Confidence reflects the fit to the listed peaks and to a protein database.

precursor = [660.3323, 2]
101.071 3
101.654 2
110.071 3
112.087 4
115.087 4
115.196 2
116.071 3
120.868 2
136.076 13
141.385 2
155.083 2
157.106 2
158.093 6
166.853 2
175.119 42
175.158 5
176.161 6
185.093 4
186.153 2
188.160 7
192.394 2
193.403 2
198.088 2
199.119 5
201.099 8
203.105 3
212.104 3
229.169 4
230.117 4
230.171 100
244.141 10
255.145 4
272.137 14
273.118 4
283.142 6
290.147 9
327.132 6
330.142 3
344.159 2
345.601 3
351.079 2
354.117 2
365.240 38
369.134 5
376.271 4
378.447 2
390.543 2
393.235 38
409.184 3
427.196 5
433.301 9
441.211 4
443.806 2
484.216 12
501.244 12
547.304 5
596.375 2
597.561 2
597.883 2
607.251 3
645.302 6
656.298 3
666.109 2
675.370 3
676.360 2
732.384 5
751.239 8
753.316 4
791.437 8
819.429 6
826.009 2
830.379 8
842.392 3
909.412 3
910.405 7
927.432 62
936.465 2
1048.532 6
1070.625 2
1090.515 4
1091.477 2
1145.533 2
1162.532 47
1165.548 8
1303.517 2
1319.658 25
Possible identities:
#1 (tmt)-YPGQGSPGGN(deam)R, 99%
Mods: a TMT 6/10/11-plex tag on the N-terminus and deamidation on N10; Formula: C53[13C]4H87N16[15N]O19; Calculated mass: 1318.6469 Da; Precursor mass error: +2.4 ppm; Matched intensity: 66%
Assignments: imm(Q) at 101.071, imm(R-NH3) at 112.087, imm(Y) at 136.076, internal PG at 155.083, y1-NH3 at 158.093, y1 at 175.119, internal SP at 185.093, internal PGG at 212.104, intact tag at 230.171, y2-H2O at 272.137, y2-NH3 at 273.118, internal PGQ at 283.142, y2 at 290.147, internal PGGN(deam) at 327.132, y3-NH3 at 330.142, a1 at 365.240, b1 at 393.235, internal PGQGS at 427.196, y5-NH3 at 484.216, y5 at 501.244, b3 at 547.304, y7 at 645.302, b4 at 675.370, b5 at 732.384, b6 at 819.429, y9 at 830.379, y10-H2O at 909.412, y10-NH3 at 910.405, y10 at 927.432, precursor at 1319.658

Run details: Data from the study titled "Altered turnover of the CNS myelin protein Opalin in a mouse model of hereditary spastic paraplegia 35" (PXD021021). Taxon: Mus musculus. Recorded for this sample: material: brain myelin; mixed conditions: wild type and FA2H knockout at 6, 13 and 17 months. enzyme=trypsin. Acquisition instrument: LTQ Orbitrap Velos. Note that fragments of known charge are reported as if singly charged.